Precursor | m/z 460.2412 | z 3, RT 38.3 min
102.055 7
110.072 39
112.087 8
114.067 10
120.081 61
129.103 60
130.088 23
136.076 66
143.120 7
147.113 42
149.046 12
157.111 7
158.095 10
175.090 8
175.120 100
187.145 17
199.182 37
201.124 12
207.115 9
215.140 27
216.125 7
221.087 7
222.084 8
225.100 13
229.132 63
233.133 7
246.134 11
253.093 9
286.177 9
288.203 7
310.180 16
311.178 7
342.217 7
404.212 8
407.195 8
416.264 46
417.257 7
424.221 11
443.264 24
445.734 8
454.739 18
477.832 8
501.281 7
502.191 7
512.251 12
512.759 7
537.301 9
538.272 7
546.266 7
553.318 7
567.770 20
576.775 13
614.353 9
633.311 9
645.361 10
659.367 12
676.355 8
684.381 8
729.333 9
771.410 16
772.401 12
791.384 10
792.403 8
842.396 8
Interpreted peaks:
ion	m/z
y1+	147.113
y2+	310.180
y3+	424.221
y4+	537.301
y5+	684.381
y6+	771.410
y7++	454.739
y8++	512.251
y9++	576.775
y10++	633.311
b7+	842.396
y1-H2O+	129.103
y1-NH3+	130.088
y3-NH3+	407.195
y7-H2O++	445.734
y9-H2O++	567.770
a2+	199.182
int FINY	538.272
imm(E)	102.055
imm(H)	110.072
imm(F)	120.081
imm(Y)	136.076
Candidate peptides:
- LLEDHSFINYK 0.99
Modifications: none; Molecular formula: C64H95N15O19; Calculated monoisotopic mass: 1377.6929 Da; Precursor mass error: +6.4 ppm; Explained intensity: 46%; Cleavages seen: 10 of 10; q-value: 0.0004; Source protein: Aconitate hydratase, mitochondrial (ACO1, P19414); Protein's organism: Saccharomyces cerevisiae; Measured neutral mass: 1377.702 Da

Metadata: Source organism: Saccharomyces cerevisiae. The study screens AMPylated (and phosphorylated) proteins in yeast mitochondria from wild-type cells and cells lacking the SelO-family AMPylase Fmp40. Percoll-purified mitochondria from both strains were analysed label-free, alongside Trx3-myc pull-downs from both backgrounds. A role for Atp16 serine 29 modification in ATP synthase coupling was then tested with point mutants. Experimental condition: material: mitochondria; genotype: fmp40 deletion; method: Orbitrap Exploris 480, DDA positive mode. Protease: trypsin. Fragmentation | HCD.